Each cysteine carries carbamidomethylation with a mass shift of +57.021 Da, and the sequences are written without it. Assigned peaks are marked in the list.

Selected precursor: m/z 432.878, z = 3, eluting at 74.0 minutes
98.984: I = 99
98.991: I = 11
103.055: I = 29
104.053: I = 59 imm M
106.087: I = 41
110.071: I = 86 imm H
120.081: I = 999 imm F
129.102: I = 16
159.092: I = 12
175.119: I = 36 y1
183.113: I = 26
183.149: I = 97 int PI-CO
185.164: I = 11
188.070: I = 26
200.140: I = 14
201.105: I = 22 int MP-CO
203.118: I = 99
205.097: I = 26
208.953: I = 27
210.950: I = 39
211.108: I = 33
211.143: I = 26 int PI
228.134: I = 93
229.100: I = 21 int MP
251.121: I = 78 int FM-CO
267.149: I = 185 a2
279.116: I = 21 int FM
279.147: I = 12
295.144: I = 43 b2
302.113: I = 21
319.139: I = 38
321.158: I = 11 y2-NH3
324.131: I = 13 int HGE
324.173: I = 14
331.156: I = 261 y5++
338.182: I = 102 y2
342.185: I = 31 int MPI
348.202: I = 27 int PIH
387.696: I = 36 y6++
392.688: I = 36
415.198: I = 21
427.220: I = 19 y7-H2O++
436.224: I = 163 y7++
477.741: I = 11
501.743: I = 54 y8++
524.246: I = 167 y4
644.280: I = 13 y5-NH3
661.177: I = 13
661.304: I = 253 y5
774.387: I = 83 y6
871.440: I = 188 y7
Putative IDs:
1. FFMPIHGEYR, 0.99
Elemental formula: C62H85N15O14S | Monoisotopic mass: 1295.6121 Da | Bonds covered: 7 of 9 | Taxon: Bacillus atrophaeus | Order not shown by the fragments: G7-E8

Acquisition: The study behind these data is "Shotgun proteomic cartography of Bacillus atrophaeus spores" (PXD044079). Organism of origin: Bacillus atrophaeus ATCC 9372. The proteins were cleaved with trypsin. What were the spectra measured on? Q Exactive HF.